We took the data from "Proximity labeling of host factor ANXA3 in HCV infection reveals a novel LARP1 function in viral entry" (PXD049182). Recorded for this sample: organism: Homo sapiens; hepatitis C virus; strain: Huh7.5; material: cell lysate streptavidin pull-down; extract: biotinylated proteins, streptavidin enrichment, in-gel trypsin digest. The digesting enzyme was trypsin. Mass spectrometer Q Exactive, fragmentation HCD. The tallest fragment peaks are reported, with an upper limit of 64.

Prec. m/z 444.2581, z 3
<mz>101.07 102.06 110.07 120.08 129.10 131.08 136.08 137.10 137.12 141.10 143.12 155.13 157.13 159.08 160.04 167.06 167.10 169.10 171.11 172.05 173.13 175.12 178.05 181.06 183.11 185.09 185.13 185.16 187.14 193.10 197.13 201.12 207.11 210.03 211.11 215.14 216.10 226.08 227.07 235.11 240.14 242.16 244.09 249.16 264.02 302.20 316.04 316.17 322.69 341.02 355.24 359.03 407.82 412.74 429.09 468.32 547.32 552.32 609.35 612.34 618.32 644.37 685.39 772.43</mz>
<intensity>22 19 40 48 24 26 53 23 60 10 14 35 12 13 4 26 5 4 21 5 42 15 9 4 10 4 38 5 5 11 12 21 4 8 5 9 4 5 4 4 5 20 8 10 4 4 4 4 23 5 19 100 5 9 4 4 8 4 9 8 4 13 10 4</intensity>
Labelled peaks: 155.13 y1, 242.16 y2, 355.24 y3, 468.32 y4, 552.32 y9++, 609.35 y10++, 137.12 y1-H2O, 211.11 b2-NH3, 101.07 Imm-Q, 102.06 Imm-E, 110.07 Imm-H
Candidate sequences:
1. LNEQHQLILSK(+8) 0.80
Neutral mass: 1329.752 Da